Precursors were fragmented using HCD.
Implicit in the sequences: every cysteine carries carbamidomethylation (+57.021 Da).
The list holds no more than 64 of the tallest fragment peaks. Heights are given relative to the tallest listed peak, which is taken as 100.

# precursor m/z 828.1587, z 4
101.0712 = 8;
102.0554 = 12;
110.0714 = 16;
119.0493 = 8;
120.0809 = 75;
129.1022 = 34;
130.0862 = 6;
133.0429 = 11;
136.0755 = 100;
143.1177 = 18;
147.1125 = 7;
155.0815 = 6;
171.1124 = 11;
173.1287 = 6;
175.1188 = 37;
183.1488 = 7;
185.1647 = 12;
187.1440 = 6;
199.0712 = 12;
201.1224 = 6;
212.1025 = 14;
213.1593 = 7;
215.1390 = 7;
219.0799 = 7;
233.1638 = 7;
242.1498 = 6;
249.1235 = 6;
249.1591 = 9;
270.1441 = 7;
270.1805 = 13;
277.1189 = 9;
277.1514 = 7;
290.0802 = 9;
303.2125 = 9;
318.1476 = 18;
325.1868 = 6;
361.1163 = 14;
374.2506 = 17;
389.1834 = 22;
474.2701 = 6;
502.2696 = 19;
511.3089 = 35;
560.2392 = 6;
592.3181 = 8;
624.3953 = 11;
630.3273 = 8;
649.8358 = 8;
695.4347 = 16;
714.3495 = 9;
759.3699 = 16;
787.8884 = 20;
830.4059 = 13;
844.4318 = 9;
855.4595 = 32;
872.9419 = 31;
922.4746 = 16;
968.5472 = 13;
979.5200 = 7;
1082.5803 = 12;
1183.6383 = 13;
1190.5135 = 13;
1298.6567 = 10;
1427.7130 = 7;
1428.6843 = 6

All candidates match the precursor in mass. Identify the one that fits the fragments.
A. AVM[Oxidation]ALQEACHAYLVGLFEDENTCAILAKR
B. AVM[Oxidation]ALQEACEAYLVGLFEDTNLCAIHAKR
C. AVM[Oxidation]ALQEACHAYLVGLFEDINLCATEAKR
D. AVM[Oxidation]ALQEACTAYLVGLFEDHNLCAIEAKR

Choice B (AVM[Oxidation]ALQEACEAYLVGLFEDTNLCAIHAKR). Counting the matched b and y ions gives 10 for A, 27 for B, 10 for C and 10 for D.

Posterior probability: 99%
Marked peaks:
y1: 175.1188
y2: 303.2125
y3: 374.2506
y4: 511.3089
y5: 624.3953
y6: 695.4347
y7: 855.4595
y8: 968.5472
y9: 1082.5803
y10: 1183.6383
y10^2: 592.3181
y11: 1298.6567
y11^2: 649.8358
y12: 1427.7130
y12^2: 714.3495
y13^2: 787.8884
y14^2: 844.4318
y15^2: 872.9419
y16^2: 922.4746
b2: 171.1124
b3: 318.1476
b4: 389.1834
b5: 502.2696
b6: 630.3273
b7: 759.3699
b8: 830.4059
b11: 1190.5135
b4-CH4SO: 325.1868
a2: 143.1177
a5: 474.2701
int LV-CO: 185.1647
int LV: 213.1593
int M[Oxidation]A: 219.0799
int LQ: 242.1498
int FE-CO: 249.1235
int LVG: 270.1805
int FE: 277.1189
int CE: 290.0802
int EAC: 361.1163
Imm-Q: 101.0712
Imm-E: 102.0554
Imm-H: 110.0714
Imm-F: 120.0809
Imm-C(cam): 133.0429
Imm-Y: 136.0755